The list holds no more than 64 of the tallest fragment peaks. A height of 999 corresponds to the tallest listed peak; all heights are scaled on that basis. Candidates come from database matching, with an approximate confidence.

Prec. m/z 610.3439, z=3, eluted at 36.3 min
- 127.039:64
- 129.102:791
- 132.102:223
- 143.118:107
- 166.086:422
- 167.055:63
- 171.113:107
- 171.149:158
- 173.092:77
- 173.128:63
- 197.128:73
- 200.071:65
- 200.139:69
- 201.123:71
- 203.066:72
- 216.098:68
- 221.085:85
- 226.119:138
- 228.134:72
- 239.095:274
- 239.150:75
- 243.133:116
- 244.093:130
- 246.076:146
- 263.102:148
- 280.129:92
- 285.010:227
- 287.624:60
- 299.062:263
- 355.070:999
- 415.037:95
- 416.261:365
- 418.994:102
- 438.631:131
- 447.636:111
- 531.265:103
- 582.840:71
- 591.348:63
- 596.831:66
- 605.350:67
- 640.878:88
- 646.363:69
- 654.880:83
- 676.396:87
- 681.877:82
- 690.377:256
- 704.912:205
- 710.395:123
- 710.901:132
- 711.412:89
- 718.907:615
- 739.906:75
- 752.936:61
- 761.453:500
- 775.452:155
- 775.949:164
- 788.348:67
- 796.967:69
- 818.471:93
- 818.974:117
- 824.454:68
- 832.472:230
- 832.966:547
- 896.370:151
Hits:
1. NEVKRAQRQVVAGLNF [90%]
Mods: none; Formula: C79H133N27O23; Mass error: +1.7 ppm; Share of listed intensity explained: 26%; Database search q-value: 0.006; Residues whose order the peaks leave open: N1-E2, V3-V10, A12-G13
Fragment ions: y1+ = 166.09, a2+ = 216.10, int VAG = 228.13, b2+ = 244.09, y2-NH3+ = 263.10, y2+ = 280.13, b10-NH3++ = 596.83, b10++ = 605.35, b11-NH3++ = 646.36, b11++ = 654.88, b12-NH3++ = 681.88, b13-NH3++ = 710.40, b13-NH3++ 13C = 710.90, b13++ = 718.91, b14++ = 775.45, b14++ 13C = 775.95, b15++ = 832.47

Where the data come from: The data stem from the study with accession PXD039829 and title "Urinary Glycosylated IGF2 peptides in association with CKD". The specimen is from Homo sapiens. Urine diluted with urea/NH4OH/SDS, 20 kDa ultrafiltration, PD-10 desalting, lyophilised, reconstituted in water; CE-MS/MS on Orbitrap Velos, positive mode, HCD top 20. Recorded for this sample: material: urine; method: CE-MS/MS, Orbitrap Velos, positive mode, HCD. Was there a digestion step? No, the peptides were measured without protease treatment.